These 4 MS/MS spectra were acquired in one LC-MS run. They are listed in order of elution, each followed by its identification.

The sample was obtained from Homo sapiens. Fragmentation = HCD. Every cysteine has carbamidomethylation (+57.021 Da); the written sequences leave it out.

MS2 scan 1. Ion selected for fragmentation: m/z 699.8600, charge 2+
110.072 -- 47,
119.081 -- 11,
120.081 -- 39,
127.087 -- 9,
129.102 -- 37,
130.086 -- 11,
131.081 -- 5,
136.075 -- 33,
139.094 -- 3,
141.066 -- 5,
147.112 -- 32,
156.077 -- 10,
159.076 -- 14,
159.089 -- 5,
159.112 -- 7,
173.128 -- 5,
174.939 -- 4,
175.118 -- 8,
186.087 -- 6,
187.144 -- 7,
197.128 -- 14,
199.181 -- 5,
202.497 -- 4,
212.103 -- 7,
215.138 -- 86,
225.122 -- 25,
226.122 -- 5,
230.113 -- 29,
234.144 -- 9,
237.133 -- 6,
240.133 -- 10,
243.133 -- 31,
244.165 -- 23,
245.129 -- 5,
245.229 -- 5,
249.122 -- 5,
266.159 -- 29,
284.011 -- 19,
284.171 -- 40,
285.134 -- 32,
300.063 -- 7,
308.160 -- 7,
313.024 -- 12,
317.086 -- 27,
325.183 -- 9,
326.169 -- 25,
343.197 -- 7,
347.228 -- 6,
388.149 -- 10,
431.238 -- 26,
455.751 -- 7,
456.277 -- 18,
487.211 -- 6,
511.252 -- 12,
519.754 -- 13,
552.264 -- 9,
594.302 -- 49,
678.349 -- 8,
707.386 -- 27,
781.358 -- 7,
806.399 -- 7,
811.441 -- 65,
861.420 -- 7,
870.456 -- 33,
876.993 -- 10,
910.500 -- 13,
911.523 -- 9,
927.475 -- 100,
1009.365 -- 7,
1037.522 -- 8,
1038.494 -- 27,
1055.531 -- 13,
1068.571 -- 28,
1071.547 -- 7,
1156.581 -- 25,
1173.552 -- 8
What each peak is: [(147.112, "y(1) +K"), (284.171, "y(2) +H"), (431.238, "y(3) +F"), (594.302, "y(4) +Y"), (707.386, "y(5) +I"), (870.456, "y(6) +Y"), (927.475, "y(7) +G"), (1055.531, "y(8) +Q"), (1156.581, "y(9) +T"), (243.133, "b(2) +EL"), (129.102, "y(1)-H2O"), (130.086, "y(1)-NH3"), (266.159, "y(2)-H2O"), (1038.494, "y(8)-NH3"), (519.754, "y(8)-NH3(2+)"), (225.122, "b(2)-H2O"), (326.169, "b(3)-H2O"), (511.252, "b(5)-H2O"), (215.138, "a(2)"), (186.087, "internal QG"), (212.103, "internal TQ-H2O"), (230.113, "internal TQ"), (285.134, "internal FH"), (325.183, "internal LTQ-H2O"), (343.197, "internal LTQ"), (110.072, "immonium H"), (120.081, "immonium F"), (136.075, "immonium Y")]
Best hit: ELTQGYIYFHK
Reliability: fairly high

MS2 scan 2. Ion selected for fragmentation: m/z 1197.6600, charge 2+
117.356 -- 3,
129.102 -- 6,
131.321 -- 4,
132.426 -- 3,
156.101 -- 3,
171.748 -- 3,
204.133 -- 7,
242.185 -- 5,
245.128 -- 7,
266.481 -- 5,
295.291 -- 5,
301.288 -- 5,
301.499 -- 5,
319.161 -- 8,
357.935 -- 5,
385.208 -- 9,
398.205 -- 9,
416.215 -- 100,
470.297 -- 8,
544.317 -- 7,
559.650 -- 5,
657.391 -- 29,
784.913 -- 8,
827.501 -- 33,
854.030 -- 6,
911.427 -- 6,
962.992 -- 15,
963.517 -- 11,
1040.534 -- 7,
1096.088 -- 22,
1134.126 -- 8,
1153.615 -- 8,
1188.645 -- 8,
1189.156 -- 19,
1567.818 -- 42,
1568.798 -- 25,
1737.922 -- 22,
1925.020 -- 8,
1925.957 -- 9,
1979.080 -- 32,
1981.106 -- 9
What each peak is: [(204.133, "y(2) +GK"), (319.161, "y(3) +N(+0.98)"), (416.215, "y(4) +P"), (544.317, "y(5) +K"), (657.391, "y(6) +L"), (1567.818, "y(14)"), (1925.020, "y(17) +PFL"), (242.185, "b(2) +LK"), (470.297, "b(4) +VE"), (827.501, "b(7) +PFL"), (1737.922, "b(15)"), (1979.080, "b(17) +LK"), (1096.088, "b(19)(2+) +PN(+0.98)"), (129.102, "y(1)-H2O"), (398.205, "y(4)-H2O"), (1188.645, "precursor-H2O(2+)"), (1189.156, "precursor-NH3(2+)"), (245.128, "internal PF")]
Best hit: LKVEPFLPGHYEVLDLKPN(+0.98)GK
Reliability: fairly high

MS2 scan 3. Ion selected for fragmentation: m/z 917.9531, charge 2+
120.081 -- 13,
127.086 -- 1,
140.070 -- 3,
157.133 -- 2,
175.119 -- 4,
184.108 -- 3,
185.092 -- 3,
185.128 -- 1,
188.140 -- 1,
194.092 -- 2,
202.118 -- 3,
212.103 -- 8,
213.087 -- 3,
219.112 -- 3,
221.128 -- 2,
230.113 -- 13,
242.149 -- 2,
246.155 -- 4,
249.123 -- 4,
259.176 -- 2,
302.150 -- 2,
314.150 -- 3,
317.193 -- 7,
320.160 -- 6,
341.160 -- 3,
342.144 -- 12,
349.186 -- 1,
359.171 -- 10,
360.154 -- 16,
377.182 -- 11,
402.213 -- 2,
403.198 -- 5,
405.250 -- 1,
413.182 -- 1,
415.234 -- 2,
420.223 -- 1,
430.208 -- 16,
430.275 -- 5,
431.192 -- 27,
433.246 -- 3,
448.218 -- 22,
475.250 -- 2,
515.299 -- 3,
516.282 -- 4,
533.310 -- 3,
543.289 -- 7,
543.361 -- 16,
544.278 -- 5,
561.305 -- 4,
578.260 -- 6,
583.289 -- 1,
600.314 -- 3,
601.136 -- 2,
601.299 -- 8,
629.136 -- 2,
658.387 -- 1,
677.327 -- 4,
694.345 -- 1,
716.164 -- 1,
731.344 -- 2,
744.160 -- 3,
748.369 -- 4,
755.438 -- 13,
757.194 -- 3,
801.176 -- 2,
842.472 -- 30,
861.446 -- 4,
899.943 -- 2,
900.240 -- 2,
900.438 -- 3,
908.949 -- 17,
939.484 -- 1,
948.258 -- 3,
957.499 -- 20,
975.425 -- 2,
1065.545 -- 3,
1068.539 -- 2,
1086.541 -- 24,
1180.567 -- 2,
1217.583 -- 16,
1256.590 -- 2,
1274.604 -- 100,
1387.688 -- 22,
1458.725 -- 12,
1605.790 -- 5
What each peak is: [(175.119, "y(1) +R"), (246.155, "y(2) +A"), (317.193, "y(3) +A"), (430.275, "y(4) +L"), (543.361, "y(5) +L"), (658.387, "y(6) +D"), (755.438, "y(7) +P"), (842.472, "y(8) +S"), (957.499, "y(9) +D"), (1086.541, "y(10) +E"), (1217.583, "y(11) +M"), (1274.604, "y(12) +G"), (1387.688, "y(13) +I"), (694.345, "y(13)(2+)"), (1458.725, "y(14) +A"), (1605.790, "y(15) +F"), (230.113, "b(2) +QT"), (377.182, "b(3) +F"), (448.218, "b(4) +A"), (561.305, "b(5) +I"), (939.484, "y(9)-H2O"), (1068.539, "y(10)-H2O"), (1256.590, "y(12)-H2O"), (212.103, "b(2)-H2O"), (213.087, "b(2)-NH3"), (359.171, "b(3)-H2O"), (360.154, "b(3)-NH3"), (430.208, "b(4)-H2O"), (431.192, "b(4)-NH3"), (543.289, "b(5)-H2O"), (544.278, "b(5)-NH3"), (600.314, "b(6)-H2O"), (601.299, "b(6)-NH3"), (975.425, "b(9)-H2O"), (202.118, "a(2)"), (349.186, "a(3)"), (420.223, "a(4)"), (533.310, "a(5)"), (908.949, "precursor-H2O(2+)"), (157.133, "internal AI-CO"), (185.092, "internal SP"), (185.128, "internal AI"), (219.112, "internal FA"), (221.128, "internal TF-CO"), (242.149, "internal AIG"), (249.123, "internal TF"), (302.150, "internal TFA-H2O"), (320.160, "internal TFA"), (433.246, "internal TFAI"), (120.081, "immonium F")]
Best hit: QTFAIGMEDSPDLLAAR
Reliability: high

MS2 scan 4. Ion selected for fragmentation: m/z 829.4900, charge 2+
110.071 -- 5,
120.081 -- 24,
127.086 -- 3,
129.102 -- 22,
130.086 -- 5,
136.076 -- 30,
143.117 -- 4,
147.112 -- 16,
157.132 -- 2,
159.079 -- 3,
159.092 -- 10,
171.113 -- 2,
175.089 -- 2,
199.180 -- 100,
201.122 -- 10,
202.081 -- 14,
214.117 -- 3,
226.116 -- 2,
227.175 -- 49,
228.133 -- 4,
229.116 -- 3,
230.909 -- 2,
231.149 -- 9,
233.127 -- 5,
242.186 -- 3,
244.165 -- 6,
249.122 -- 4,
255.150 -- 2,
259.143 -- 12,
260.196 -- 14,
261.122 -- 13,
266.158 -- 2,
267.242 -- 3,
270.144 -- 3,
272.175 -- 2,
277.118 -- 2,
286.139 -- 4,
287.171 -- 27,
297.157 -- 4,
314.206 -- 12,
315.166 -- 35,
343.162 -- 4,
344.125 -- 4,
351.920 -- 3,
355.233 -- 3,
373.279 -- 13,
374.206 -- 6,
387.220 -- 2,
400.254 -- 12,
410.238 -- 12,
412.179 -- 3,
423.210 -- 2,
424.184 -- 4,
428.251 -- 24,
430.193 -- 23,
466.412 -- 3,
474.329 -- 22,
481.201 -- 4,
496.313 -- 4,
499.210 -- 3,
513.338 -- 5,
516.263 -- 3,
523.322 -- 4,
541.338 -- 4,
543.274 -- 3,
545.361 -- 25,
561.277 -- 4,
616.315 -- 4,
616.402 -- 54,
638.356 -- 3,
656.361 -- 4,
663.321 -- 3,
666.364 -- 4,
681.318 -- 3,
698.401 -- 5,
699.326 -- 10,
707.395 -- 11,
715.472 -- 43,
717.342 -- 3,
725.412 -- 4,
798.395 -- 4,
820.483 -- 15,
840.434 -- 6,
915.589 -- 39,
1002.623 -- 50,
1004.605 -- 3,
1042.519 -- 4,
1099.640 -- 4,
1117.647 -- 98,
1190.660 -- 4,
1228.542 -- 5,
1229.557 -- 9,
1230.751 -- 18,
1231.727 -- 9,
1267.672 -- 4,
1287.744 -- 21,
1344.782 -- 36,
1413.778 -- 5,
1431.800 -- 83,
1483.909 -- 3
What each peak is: [(147.112, "y(1) +K"), (260.196, "y(2) +L"), (373.279, "y(3) +L"), (474.329, "y(4) +T"), (545.361, "y(5) +A"), (616.402, "y(6) +A"), (715.472, "y(7) +V"), (915.589, "y(9) +SL"), (1002.623, "y(10) +S"), (1117.647, "y(11) +D"), (1230.751, "y(12) +L"), (1287.744, "y(13) +G"), (1344.782, "y(14) +G"), (1431.800, "y(15) +S"), (227.175, "b(2) +LL"), (314.206, "b(3) +S"), (428.251, "b(5) +GG"), (541.338, "b(6) +L"), (656.361, "b(7) +D"), (129.102, "y(1)-H2O"), (130.086, "y(1)-NH3"), (242.186, "y(2)-H2O"), (1099.640, "y(11)-H2O"), (1413.778, "y(15)-H2O"), (707.395, "y(15)-H2O(2+)"), (410.238, "b(5)-H2O"), (523.322, "b(6)-H2O"), (638.356, "b(7)-H2O"), (1267.672, "b(14)-H2O"), (199.180, "a(2)"), (400.254, "a(5)"), (513.338, "a(6)"), (820.483, "precursor-H2O(2+)"), (143.117, "internal GL-CO"), (171.113, "internal GL"), (201.122, "internal LS"), (202.081, "internal SGG"), (228.133, "internal GGL"), (286.139, "internal GLD"), (315.166, "internal LSGG"), (343.162, "internal GGLD"), (355.233, "internal LVAA")]
Best hit: LLSGGLDSSLVAATLLK
Reliability: high